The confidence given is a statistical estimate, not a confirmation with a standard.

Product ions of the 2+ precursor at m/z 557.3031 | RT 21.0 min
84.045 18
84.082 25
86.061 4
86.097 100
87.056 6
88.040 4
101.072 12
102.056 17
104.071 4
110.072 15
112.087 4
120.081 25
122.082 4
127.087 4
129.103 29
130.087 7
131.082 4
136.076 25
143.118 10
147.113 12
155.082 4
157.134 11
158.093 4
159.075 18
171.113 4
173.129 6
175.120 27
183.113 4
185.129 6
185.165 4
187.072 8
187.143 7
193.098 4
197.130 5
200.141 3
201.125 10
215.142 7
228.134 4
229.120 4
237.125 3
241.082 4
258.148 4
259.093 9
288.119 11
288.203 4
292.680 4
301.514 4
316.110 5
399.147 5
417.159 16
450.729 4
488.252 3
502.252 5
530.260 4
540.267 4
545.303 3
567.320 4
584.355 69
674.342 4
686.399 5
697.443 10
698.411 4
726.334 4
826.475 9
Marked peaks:
Imm-E-H2O: 84.045
Imm-L/I: 86.097
Imm-N: 87.056
Imm-E: 102.056
Imm-R-NH3: 112.087
a2: 131.082
y1-NH3: 158.093
b2: 159.075
y1: 175.120
int. GQ(+0.98): 187.072
int. PV: 197.130
int. Q(+0.98)E-H2O: 241.082
int. Q(+0.98)E: 259.093
b3: 288.119
y5 2+: 292.680
b4-H2O: 399.147
b4: 417.159
y5-NH3: 567.320
y5: 584.355
y6: 697.443
y7: 826.475
Match: TGQ(+0.98)EIPVNVR [firm, 98%]
PTMs: deamidation on Q3; Precursor error: +8.1 ppm; Backbone bonds with an ion: 5 of 9; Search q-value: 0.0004; Protein match: Cytosolic non-specific dipeptidase (CNDP2, Q96KP4); Location: 150-159; Taxon: Homo sapiens; Residues whose order the peaks leave open: T1-G2, P6-V9

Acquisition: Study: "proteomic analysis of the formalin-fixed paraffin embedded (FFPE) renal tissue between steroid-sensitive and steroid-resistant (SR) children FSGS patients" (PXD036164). The sample was taken from Homo sapiens. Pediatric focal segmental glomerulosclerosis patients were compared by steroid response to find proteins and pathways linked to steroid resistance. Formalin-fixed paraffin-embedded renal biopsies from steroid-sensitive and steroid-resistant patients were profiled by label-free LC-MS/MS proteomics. Experimental condition: material: kidney biopsy, formalin-fixed paraffin-embedded; clinical group: focal segmental glomerulosclerosis (children). Proteolysis was carried out with trypsin. These are HCD spectra acquired on Q Exactive HF.